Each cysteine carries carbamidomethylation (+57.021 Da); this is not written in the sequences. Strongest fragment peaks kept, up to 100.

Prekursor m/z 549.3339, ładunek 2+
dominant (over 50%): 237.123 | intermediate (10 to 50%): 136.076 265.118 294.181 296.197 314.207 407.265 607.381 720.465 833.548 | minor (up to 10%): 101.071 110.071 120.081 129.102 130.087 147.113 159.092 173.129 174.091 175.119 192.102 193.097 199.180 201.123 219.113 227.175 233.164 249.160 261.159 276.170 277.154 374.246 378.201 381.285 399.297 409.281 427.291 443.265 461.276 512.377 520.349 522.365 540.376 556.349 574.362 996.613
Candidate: TYIISILFK
Estimated confidence: 98%
Error: +0.0 ppm | Intensity explained: 86% | Backbone bonds with an ion: 8 of 8 | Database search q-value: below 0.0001 | Precursor neutral mass: 1096.653 Da | Stretches of unproven order: none
Fragment annotation:
mz,ion
120.081,imm(F)
129.102,y1-H2O
130.087,y1-NH3
136.076,imm(Y)
147.113,y1
173.129,internal IS-CO
199.180,internal II-CO
201.123,internal IS
227.175,internal II
233.164,internal LF-CO
237.123,a2
261.159,internal LF
265.118,b2
276.170,y2-H2O
277.154,y2-NH3
294.181,y2
296.197,internal IIS-H2O
314.207,internal IIS
374.246,internal ILF
378.201,b3
407.265,y3
427.291,internal IISI
461.276,internal SILF
520.349,y4
607.381,y5
720.465,y6
833.548,y7
996.613,y8

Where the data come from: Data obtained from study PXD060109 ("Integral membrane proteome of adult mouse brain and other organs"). This sample is of Mus musculus origin. Recorded for this sample: genotype: wild type; material: forebrain; extract: integral membrane fraction (carbonate-extracted); time: adult. Enzyme: trypsin.